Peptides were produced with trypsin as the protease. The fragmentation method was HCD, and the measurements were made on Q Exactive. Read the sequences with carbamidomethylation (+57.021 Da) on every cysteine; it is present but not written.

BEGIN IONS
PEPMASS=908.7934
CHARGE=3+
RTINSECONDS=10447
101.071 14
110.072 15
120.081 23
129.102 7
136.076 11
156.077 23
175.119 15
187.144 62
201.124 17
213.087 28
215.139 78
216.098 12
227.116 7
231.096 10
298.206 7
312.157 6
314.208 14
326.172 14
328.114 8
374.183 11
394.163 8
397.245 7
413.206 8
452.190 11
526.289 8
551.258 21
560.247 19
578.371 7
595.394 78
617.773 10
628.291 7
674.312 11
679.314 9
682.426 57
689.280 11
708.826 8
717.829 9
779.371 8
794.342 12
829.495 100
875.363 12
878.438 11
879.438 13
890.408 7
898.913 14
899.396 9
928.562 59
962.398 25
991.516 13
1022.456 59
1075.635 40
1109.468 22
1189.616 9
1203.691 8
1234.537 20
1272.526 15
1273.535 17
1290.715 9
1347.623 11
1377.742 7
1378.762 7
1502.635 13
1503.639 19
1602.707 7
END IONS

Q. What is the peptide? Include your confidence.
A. ADQHVQDLDPDLSSQFVFSPPLLR (confidence 99%)

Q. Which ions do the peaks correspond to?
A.
* 101.071 = immonium Q
* 110.072 = immonium H
* 120.081 = immonium F
* 175.119 = y1
* 201.124 = internal LS
* 213.087 = internal DP
* 216.098 = internal SQ
* 326.172 = internal LDP
* 328.114 = internal DPD
* 413.206 = internal PDLS
* 452.190 = b4
* 551.258 = b5
* 578.371 = y5-NH3
* 595.394 = y5
* 617.773 = b11++
* 628.291 = internal PDLSSQ
* 674.312 = b12++
* 679.314 = b6
* 682.426 = y6
* 708.826 = b13-H2O++
* 717.829 = b13++
* 794.342 = b7
* 829.495 = y7
* 890.408 = b8-NH3
* 898.913 = b16++
* 928.562 = y8
* 1022.456 = b9
* 1075.635 = y9
* 1203.691 = y10
* 1234.537 = b11
* 1290.715 = y11
* 1347.623 = b12

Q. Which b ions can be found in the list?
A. b4, b5, b6, b7, b9, b11, b12, b13 and b16.

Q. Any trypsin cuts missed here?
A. No, none.

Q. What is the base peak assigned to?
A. The m/z 829.495 peak is y7, meaning the last 7 residues (FSPPLLR), charge 1+.